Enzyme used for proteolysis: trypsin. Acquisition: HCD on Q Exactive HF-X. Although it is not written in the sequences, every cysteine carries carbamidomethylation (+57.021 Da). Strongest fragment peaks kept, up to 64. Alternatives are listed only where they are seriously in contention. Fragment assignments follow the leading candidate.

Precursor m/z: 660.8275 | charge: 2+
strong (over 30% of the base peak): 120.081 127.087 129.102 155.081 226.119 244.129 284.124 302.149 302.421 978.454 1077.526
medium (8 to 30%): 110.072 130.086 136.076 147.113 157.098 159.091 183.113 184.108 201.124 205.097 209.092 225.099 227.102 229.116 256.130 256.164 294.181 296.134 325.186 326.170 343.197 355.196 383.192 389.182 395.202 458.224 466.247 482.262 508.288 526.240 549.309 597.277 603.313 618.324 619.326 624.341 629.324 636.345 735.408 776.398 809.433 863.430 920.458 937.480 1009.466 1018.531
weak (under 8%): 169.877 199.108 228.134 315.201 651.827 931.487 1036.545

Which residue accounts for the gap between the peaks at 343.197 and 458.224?
The interval measures 115.027 and matches asparagine (N) with deamidation, residue mass 115.027.

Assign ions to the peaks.
120.081 = imm. F | 129.102 = y1-H2O | 130.086 = y1-NH3 | 147.113 = y1 | 226.119 = b2-H2O | 227.102 = b2-NH3 | 244.129 = b2 | 294.181 = y2 | 315.201 = a3 | 325.186 = b3-H2O | 326.170 = b3-NH3 | 343.197 = b3 | 458.224 = b4 | 482.262 = y4 | 603.313 = y10 2+ | 629.324 = y5 | 651.827 = prec-H2O 2+ | 776.398 = y6 | 863.430 = y7 | 978.454 = y8 | 1009.466 = b9-H2O | 1077.526 = y9

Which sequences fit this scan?
- DKVN[Deamidated]SFFSTFK, 0.99

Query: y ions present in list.
y1, y2, y4, y5, y6, y7, y8, y9 and y10.